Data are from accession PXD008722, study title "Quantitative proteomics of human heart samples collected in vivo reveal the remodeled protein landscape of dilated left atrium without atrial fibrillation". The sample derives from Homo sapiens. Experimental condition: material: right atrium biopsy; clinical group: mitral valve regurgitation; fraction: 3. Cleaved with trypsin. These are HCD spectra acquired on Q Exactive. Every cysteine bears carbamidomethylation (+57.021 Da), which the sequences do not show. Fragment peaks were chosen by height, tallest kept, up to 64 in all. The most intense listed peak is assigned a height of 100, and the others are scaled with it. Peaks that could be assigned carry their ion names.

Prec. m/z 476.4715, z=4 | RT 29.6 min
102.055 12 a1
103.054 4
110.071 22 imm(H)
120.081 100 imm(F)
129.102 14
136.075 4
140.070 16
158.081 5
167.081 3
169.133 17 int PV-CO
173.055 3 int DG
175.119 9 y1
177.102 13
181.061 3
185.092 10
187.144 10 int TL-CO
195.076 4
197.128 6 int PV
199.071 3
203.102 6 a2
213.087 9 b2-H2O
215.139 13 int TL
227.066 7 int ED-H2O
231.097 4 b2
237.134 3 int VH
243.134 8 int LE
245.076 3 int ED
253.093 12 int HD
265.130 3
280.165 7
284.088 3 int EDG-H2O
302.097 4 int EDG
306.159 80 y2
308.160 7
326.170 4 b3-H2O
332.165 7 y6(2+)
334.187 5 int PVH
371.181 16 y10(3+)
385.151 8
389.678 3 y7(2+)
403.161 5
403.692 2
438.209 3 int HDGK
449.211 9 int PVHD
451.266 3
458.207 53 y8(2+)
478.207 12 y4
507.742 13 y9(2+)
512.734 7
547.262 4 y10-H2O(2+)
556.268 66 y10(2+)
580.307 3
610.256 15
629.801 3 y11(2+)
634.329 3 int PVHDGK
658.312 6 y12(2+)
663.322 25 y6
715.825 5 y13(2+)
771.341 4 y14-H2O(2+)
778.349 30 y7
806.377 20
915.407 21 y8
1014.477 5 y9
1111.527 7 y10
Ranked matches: {"ETLEDGFPVHDGKGDMR": "firm"}
Error: -0.5 ppm; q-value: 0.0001